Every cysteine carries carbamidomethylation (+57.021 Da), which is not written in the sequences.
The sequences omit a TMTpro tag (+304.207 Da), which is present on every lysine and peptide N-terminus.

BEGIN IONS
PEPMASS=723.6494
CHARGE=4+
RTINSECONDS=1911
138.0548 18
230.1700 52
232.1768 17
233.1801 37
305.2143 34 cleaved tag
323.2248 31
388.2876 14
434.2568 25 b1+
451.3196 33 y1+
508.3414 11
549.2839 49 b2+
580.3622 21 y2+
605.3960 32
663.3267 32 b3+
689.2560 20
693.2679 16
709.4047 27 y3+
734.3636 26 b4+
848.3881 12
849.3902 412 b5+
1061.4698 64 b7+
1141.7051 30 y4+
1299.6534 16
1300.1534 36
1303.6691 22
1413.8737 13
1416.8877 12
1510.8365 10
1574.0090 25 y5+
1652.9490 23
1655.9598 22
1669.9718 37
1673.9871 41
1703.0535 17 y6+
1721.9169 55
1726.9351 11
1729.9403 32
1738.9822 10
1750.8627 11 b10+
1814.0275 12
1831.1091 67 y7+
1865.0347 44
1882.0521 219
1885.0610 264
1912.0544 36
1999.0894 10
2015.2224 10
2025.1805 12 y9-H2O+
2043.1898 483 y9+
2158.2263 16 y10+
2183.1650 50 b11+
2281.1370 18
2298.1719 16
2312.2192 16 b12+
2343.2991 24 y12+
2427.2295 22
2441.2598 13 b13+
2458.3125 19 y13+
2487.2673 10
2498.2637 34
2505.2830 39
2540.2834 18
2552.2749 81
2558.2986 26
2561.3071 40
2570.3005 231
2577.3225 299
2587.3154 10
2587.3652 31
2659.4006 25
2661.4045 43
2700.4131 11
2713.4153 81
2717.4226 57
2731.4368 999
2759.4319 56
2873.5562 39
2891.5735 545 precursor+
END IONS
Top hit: EN[Deamidated]NADPDQEKKEEK
Est. probability: 98%
Lower-ranked matches: none in contention
Molecular formula: C99[13C]28H207N23[15N]8O43
Calculated mass: 2890.5666 Da
Share of listed intensity explained: 38%

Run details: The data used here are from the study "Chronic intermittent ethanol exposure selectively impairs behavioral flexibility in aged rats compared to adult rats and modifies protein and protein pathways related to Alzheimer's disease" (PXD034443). In terms of species, the sample is from Rattus norvegicus. Sample conditions: material: hippocampus; time: aged (70 weeks old at start); tmt mix: ethanol gavage and water gavage rats; fraction: 14. The enzyme used for digestion was trypsin. Spectra from Q Exactive HF.